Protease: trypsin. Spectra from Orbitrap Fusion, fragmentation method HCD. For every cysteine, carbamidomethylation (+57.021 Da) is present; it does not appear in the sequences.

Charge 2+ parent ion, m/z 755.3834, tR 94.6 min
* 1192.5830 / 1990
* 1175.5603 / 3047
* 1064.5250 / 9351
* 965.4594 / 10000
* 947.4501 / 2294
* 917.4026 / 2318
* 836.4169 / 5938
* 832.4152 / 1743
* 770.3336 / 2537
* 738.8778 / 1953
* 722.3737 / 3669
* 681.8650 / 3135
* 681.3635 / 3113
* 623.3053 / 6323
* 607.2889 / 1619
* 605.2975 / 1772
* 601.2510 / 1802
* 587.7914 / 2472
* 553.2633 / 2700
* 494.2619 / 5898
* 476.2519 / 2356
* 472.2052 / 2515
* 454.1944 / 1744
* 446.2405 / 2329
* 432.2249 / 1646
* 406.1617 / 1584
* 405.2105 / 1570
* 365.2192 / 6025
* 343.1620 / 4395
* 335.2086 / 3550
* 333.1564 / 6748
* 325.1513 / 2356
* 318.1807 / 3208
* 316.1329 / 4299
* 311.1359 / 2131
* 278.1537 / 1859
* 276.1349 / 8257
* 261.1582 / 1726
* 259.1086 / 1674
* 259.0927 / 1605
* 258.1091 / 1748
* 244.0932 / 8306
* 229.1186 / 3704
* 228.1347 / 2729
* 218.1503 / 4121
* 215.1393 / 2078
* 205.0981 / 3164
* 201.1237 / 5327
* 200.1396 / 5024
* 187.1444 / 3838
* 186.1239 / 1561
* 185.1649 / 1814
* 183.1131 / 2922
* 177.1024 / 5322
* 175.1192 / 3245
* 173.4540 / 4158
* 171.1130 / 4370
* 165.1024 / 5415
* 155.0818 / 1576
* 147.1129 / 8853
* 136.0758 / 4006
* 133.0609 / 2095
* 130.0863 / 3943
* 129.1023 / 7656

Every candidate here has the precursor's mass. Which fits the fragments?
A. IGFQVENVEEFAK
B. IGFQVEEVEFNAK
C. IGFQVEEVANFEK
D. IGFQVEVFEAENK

Choose A, IGFQVENVEEFAK.

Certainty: 0.99
Marked peaks:
y1+	147.1129
y2+	218.1503
y3+	365.2192
y4+	494.2619
y5+	623.3053
y6+	722.3737
y7+	836.4169
y8+	965.4594
y9+	1064.5250
y10+	1192.5830
b2+	171.1130
b3+	318.1807
b4+	446.2405
y1-H2O+	129.1023
y1-NH3+	130.0863
y2-H2O+	200.1396
y2-NH3+	201.1237
y4-H2O+	476.2519
y5-H2O+	605.2975
y8-H2O+	947.4501
y10-NH3+	1175.5603
y10-H2O++	587.7914
internal GF-CO	177.1024
internal GF	205.0981
internal QV	228.1347
internal VE	229.1186
internal EN	244.0932
internal EE	259.0927
internal FQ	276.1349
internal VEN-H2O	325.1513
internal GFQ	333.1564
internal VEN	343.1620
internal EEF	406.1617
internal GFQV	432.2249
internal ENVE	472.2052